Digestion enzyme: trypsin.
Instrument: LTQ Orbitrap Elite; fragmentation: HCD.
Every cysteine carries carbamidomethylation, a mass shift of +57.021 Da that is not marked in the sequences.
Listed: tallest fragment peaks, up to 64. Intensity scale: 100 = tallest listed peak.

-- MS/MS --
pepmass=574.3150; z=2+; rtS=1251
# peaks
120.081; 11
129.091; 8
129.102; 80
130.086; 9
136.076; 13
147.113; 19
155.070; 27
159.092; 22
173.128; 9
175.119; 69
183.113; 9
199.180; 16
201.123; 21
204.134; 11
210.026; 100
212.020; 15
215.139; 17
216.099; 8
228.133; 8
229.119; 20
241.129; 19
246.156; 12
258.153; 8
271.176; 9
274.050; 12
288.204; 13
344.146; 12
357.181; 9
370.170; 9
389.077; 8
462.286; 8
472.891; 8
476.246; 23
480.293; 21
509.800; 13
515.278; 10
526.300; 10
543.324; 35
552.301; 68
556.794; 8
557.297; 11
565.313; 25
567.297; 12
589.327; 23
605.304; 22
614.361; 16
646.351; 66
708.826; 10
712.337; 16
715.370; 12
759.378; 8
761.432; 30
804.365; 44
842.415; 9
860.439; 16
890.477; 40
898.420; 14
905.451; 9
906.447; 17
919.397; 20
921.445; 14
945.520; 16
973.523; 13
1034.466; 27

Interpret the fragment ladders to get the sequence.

Neutral mass 1146.615 Da (precursor m/z 574.3150, 2+).

y series, C-terminal residue first, counted from water plus a proton (19.018):
y1 175.119: +156.101 = R
y2 288.204: +113.085 = L/I
y ion 543.324: +255.120 = an unread stretch
y ion 614.361: +71.037 = A
y ion 761.432: +147.071 = F
y ion 890.477: +129.045 = E
Remaining mass between the last y ion and MH+: 257.15 = a gap, perhaps E + K, or R + T

Stepping through the b ions from the N-terminus, beginning from a proton (1.007):
b2 258.153: +257.146 = a gap, perhaps E + K, or R + T
b ion 605.304: +347.151 = an unread stretch
b ion 759.378: +154.074 = a gap, perhaps G + P
b ion 860.439: +101.061 = T
b ion 973.523: +113.084 = L/I
Remainder from the last b ion to MH+ minus water: 156.09 = R

These steps get as far as [gap 257.146]EFA[gap 154.074]TLR, leaving the gaps open. L stands for leucine or isoleucine, which have the same mass.

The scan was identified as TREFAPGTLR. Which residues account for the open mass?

Gap 257.146 -> TR (257.149)
Gap 154.074 -> PG (154.074)
Calculated mass 1146.615 Da; observed 1146.615 Da.

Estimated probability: 99%
Fragment assignments:
120.081,imm(F)
175.119,y1
241.129,b2-NH3
258.153,b2
271.176,y2-NH3
288.204,y2
370.170,b3-NH3
515.278,y9-NH3++
526.300,y5-NH3
543.324,y5
565.313,precursor-H2O++
605.304,b5
614.361,y6
759.378,b7
761.432,y7
842.415,b8-H2O
860.439,b8
890.477,y8
945.520,a9
973.523,b9